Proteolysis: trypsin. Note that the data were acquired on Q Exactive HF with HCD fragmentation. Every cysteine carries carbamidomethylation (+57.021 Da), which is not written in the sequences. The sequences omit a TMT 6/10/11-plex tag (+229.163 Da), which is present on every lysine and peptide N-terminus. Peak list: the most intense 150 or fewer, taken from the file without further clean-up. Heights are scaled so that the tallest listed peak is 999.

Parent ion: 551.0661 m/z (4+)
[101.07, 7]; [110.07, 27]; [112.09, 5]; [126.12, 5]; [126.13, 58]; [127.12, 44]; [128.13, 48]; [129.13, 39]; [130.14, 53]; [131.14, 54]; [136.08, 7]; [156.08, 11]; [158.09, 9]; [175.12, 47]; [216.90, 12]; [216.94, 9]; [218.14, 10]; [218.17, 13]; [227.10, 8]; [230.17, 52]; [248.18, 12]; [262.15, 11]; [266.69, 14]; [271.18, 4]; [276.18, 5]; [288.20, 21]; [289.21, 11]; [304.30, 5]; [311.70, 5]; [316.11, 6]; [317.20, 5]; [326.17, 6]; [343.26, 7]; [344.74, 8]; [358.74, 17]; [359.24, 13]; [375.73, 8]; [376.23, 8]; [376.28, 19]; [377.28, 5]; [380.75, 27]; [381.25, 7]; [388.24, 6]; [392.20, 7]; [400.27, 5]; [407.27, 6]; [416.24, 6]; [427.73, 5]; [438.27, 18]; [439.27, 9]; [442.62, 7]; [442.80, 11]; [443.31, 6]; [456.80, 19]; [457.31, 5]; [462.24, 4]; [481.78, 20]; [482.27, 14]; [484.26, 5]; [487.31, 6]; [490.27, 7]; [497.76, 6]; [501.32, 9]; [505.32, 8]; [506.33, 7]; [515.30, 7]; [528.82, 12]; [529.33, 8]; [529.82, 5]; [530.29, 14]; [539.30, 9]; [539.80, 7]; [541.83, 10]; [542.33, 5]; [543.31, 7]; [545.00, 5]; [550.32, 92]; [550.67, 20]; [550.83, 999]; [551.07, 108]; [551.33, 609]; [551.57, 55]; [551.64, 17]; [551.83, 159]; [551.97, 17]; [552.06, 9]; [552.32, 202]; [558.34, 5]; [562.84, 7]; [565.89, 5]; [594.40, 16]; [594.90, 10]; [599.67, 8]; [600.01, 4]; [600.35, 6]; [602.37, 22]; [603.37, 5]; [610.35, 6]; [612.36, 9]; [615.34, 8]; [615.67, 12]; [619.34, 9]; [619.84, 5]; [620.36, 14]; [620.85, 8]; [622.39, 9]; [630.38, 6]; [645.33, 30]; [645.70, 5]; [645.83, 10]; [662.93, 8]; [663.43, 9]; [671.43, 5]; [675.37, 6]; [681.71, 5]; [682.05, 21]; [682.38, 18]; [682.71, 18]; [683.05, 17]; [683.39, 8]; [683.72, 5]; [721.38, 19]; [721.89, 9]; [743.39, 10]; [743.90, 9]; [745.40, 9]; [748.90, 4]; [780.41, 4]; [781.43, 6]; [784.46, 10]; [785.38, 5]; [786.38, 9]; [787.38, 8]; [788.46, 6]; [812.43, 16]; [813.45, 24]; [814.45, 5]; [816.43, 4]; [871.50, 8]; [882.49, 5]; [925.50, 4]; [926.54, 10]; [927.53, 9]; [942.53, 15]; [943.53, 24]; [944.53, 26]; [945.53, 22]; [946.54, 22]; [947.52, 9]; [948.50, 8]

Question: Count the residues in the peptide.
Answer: The peptide is 13 residues long.

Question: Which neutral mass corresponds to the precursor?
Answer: Computed: 2200.235 Da. Method: (m/z − 1.00728) × 4.

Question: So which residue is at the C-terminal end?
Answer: The residue is lysine (K).

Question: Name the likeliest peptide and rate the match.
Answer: KEPVPDDSDLDRK (near certain)

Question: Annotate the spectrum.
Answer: 126.13 -> reporter; 131.14 -> reporter; 130.14 -> reporter; 230.17 -> intact tag; 128.13 -> reporter; 127.12 -> reporter; 129.13 -> reporter; 645.33 -> y9++; 380.75 -> y4++; 944.53 -> y6-H2O; 946.54 -> y6-H2O iso2; 945.53 -> y6-H2O iso1; 481.78 -> y6++; 721.38 -> b9++; 456.80 -> b4++; 376.28 -> y1; 438.27 -> y5++; 358.74 -> b2++; 620.36 -> b7++; 530.29 -> y7-H2O++; 266.69 -> y2++; 359.24 -> b2++ iso1; 645.83 -> y9++ iso1; 743.39 -> y11++; 743.90 -> y11++ iso1; 721.89 -> b9++ iso1; 539.30 -> y7++; 505.32 -> b5++; 620.85 -> b7++ iso1; 562.84 -> b6++; 381.25 -> y4++ iso1; 539.80 -> y7++ iso1; 407.27 -> b3++; 326.17 -> int EPV; 630.38 -> y3-NH3; 126.12 -> reporter; 457.31 -> b4++ iso1; 377.28 -> y1 iso1; 112.09 -> R-NH3 immonium

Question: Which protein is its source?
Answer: Cytoplasmic dynein 1 intermediate chain 1 (Dync1i1, Q63100), residues 43 to 55 (shared; other genes: 1).